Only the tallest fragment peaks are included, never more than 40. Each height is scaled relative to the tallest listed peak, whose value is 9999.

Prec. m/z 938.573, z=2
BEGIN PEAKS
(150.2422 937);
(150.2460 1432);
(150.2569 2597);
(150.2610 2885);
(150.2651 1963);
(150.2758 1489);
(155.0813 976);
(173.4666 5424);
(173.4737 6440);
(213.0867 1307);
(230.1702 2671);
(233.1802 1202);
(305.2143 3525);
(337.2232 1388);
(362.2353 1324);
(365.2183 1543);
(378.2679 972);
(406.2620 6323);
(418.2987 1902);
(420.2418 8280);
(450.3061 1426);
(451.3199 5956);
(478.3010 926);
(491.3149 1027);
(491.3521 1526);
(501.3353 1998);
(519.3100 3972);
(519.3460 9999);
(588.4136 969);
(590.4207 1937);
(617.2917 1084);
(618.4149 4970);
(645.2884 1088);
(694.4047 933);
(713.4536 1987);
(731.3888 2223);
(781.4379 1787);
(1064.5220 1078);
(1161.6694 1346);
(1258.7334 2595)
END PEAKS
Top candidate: [iTRAQ8plex]-TLVPPGIISNEK[iTRAQ8plex]
P(correct): 0.99
Mods: an iTRAQ 8-plex tag on the N-terminus and an iTRAQ 8-plex tag on K12 | Formula: C71[13C]14H146N20[15N]2O24 | Explained intensity: 44% | Bonds covered: 6 of 11 | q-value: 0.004 | From protein: Nucleolar protein NET1 (NET1, P47035) | Observed mass: 1875.131 Da
Marked peaks: {"y1": 451.3199, "y3": 694.4047, "y4": 781.4379, "y9": 1258.7334, "b1": 406.2620, "b2": 519.3460, "b3": 618.4149, "b2-H2O": 501.3353, "a1": 378.2679, "a2": 491.3521, "a3": 590.4207, "PPGI internal": 365.2183, "PPGII internal": 478.3010, "cleaved tag": 305.2143}

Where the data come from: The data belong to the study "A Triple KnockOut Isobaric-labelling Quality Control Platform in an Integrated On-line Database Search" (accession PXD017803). The sample is from Saccharomyces cerevisiae. Yeast digests labelled with TMTpro following the SL-TMT protocol; analysed on Orbitrap Fusion/Fusion Lumos by real-time search SPS-MS3 or high-resolution MS2. Protein digestion was performed with trypsin. How were the ions fragmented? By HCD.